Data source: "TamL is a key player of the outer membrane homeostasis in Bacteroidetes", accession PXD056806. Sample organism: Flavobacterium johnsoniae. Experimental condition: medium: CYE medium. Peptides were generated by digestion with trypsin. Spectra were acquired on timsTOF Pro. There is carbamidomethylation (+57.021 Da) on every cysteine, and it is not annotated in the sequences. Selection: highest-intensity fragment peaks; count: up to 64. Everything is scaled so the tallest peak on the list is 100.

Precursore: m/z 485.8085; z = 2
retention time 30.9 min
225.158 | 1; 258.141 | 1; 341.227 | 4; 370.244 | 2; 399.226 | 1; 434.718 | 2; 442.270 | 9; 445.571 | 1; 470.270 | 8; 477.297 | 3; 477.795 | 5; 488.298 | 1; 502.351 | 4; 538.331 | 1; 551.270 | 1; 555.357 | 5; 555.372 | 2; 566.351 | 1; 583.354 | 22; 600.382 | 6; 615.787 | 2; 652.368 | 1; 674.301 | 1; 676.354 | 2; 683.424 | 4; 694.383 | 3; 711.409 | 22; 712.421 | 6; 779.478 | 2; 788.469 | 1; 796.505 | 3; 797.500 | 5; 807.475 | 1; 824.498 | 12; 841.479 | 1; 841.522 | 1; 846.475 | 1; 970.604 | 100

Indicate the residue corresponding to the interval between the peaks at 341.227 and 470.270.
A difference of 129.043 is observed; it matches glutamate (E), residue mass 129.043.

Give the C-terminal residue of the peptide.
Lysine, written K.

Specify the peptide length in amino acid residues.
Its length is 8 residues.

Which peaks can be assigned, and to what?
b_3 at 341.227 | b_4 at 470.270 | b_5 at 583.354 | b_6 at 711.409 | b_7 at 824.498 | y_3-H2O at 370.244 | b_6-NH3 at 694.383 | b_7-NH3 at 807.475 | a_5 at 555.357 | a_7 at 796.505 | parent at 970.604

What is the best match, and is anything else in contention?
RIAELQLK - 0.98